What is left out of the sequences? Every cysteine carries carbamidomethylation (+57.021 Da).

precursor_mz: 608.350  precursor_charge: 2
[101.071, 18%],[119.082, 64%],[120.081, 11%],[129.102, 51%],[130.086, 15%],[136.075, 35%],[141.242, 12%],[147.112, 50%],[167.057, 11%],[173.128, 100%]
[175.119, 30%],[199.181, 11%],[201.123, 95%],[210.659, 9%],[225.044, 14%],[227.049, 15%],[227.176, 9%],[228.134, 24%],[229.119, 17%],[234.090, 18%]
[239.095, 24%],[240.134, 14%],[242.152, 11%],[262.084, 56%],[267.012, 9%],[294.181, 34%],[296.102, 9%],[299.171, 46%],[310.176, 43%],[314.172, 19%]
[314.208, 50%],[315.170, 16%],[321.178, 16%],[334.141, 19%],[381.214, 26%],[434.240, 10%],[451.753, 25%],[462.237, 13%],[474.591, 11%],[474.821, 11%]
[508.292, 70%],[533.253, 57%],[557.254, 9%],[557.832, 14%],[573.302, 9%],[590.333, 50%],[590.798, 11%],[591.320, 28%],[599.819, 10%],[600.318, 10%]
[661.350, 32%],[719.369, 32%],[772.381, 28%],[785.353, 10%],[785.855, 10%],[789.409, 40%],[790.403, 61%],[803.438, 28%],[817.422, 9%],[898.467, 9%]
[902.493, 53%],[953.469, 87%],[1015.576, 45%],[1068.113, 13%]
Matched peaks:
- 147.11: y1
- 321.18: y3
- 533.25: y5
- 661.35: y6
- 789.41: y7
- 902.49: y8
- 451.75: y8++
- 1015.58: y9
- 508.29: y9++
- 557.83: y10++
- 201.12: b2
- 314.21: b3
- 129.10: y1-H2O
- 130.09: y1-NH3
- 772.38: y7-NH3
- 173.13: a2
- 101.07: Q immonium
Candidate sequences:
#1 TVLLQKPDSSK	0.99
PTMs: none | Calculated monoisotopic mass: 1214.6871 Da | Intensity explained: 42% | Cleavages seen: 8 of 10 | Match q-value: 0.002 | Neutral mass: 1214.685 Da

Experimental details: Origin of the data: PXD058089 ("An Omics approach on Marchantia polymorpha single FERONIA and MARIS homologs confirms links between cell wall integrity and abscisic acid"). Derived from Marchantia polymorpha. Recorded for this sample: run type: fraction series; material: thallus with rhizoids; pooled conditions: Tak-1, Tak-2, Mpfer-1, Mpmri-1; extract: strong cation exchange fractionation; fraction: SCX fraction 6. The digesting enzyme was trypsin. MS/MS on Q Exactive Plus, fragmentation by HCD.